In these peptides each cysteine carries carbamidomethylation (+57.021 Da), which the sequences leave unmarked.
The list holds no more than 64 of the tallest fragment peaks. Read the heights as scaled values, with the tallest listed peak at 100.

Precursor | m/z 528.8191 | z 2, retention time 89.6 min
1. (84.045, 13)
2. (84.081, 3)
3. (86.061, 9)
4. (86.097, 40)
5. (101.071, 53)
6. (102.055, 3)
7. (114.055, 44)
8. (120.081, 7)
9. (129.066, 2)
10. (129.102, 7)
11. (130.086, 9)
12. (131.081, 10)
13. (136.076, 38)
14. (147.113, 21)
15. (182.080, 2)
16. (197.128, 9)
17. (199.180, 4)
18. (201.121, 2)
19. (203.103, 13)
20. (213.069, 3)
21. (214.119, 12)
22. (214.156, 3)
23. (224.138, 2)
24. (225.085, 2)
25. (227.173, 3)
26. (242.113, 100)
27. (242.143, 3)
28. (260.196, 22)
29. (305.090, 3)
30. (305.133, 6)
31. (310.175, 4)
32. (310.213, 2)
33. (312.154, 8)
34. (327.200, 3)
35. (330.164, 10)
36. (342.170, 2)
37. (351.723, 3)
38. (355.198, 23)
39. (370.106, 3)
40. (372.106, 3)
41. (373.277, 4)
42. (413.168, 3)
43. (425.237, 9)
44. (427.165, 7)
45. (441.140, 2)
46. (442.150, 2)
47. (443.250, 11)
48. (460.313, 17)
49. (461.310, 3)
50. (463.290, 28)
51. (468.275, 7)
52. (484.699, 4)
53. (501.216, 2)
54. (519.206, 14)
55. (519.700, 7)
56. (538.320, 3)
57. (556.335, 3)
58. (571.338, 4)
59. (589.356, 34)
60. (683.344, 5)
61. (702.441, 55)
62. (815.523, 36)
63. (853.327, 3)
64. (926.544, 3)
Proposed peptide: [Acetyl]-AQLIESILK
Posterior probability: 99%
Intensity explained: 75%; Bond coverage: 8 of 8; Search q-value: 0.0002; Source protein: phenylalanine--tRNA ligase (PSYICH_LOCUS13131, A0A9P0D821); Stretches of unproven order: none
Fragment matches:
1. (84.045, 13) (imm. E-H2O)
2. (84.081, 3) (imm. K-NH3)
3. (86.061, 9) (a1)
4. (86.097, 40) (imm. L/I)
5. (101.071, 53) (imm. Q)
6. (102.055, 3) (imm. E)
7. (114.055, 44) (b1)
8. (120.081, 7) (unassigned)
9. (129.066, 2) (unassigned)
10. (129.102, 7) (y1-H2O)
11. (130.086, 9) (y1-NH3)
12. (131.081, 10) (unassigned)
13. (136.076, 38) (unassigned)
14. (147.113, 21) (y1)
15. (182.080, 2) (unassigned)
16. (197.128, 9) (unassigned)
17. (199.180, 4) (LI-CO internal)
18. (201.121, 2) (SI internal)
19. (203.103, 13) (unassigned)
20. (213.069, 3) (unassigned)
21. (214.119, 12) (a2)
22. (214.156, 3) (unassigned)
23. (224.138, 2) (unassigned)
24. (225.085, 2) (b2-NH3)
25. (227.173, 3) (LI internal)
26. (242.113, 100) (b2)
27. (242.143, 3) (unassigned)
28. (260.196, 22) (y2)
29. (305.090, 3) (unassigned)
30. (305.133, 6) (unassigned)
31. (310.175, 4) (unassigned)
32. (310.213, 2) (unassigned)
33. (312.154, 8) (IES-H2O internal)
34. (327.200, 3) (a3)
35. (330.164, 10) (IES internal)
36. (342.170, 2) (unassigned)
37. (351.723, 3) (y6++)
38. (355.198, 23) (b3)
39. (370.106, 3) (unassigned)
40. (372.106, 3) (unassigned)
41. (373.277, 4) (y3)
42. (413.168, 3) (unassigned)
43. (425.237, 9) (unassigned)
44. (427.165, 7) (unassigned)
45. (441.140, 2) (unassigned)
46. (442.150, 2) (unassigned)
47. (443.250, 11) (LIES internal)
48. (460.313, 17) (y4)
49. (461.310, 3) (unassigned)
50. (463.290, 28) (y8-H2O++)
51. (468.275, 7) (unassigned)
52. (484.699, 4) (unassigned)
53. (501.216, 2) (unassigned)
54. (519.206, 14) (unassigned)
55. (519.700, 7) (unassigned)
56. (538.320, 3) (unassigned)
57. (556.335, 3) (unassigned)
58. (571.338, 4) (unassigned)
59. (589.356, 34) (y5)
60. (683.344, 5) (unassigned)
61. (702.441, 55) (y6)
62. (815.523, 36) (y7)
63. (853.327, 3) (unassigned)
64. (926.544, 3) (unassigned)

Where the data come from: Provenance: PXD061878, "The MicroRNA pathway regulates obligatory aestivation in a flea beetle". Source organism: Psylliodes chrysocephalus. Sample conditions: material: whole body, adult females (pool of 4). Proteins were digested with trypsin. Instrument: Q Exactive (fragmentation by HCD).